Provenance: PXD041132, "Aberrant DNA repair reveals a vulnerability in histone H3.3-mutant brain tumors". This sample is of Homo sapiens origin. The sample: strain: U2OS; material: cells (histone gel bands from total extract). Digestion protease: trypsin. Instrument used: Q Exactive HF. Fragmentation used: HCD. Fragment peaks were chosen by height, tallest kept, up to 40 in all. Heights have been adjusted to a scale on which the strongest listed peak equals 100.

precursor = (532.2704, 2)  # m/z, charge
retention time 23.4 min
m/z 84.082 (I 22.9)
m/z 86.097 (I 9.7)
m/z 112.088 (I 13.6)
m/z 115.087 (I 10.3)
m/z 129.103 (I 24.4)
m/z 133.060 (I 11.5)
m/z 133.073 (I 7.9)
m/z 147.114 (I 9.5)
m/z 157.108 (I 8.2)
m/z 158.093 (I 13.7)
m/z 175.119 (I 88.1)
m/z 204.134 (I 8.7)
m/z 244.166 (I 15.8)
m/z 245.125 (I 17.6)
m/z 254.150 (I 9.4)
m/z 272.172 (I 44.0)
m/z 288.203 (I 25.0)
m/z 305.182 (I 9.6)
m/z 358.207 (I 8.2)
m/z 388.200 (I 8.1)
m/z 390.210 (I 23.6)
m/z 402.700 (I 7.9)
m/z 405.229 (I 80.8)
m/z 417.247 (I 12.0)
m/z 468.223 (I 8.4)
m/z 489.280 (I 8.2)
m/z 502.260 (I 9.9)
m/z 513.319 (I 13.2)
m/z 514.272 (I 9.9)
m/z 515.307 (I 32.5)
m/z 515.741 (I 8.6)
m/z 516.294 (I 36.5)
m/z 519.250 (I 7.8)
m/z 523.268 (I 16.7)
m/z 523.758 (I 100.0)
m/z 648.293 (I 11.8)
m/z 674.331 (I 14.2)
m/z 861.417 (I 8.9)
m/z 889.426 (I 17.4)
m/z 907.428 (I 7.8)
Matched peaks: 175.119 [y1 +R], 390.210 [y4 +SGA], 519.250 [y5 +E], 648.293 [y6 +E], 402.700 [y7 2+ +R], 468.223 [y8 2+ +M], 674.331 [b5], 889.426 [b8 +SGA], 157.108 [y1-H2O], 158.093 [y1-NH3], 523.268 [parent-H2O 2+], 523.758 [parent-NH3 2+], 84.082 [Imm-K-NH3], 112.088 [Imm-R-NH3]
Interpretation: KMREESGAR - high
Formula: C41H74N16O15S; Theoretical neutral mass: 1062.5240 Da; Error: +2.1 ppm; Bonds covered: 6 of 8; Order taken from the database: S6-A8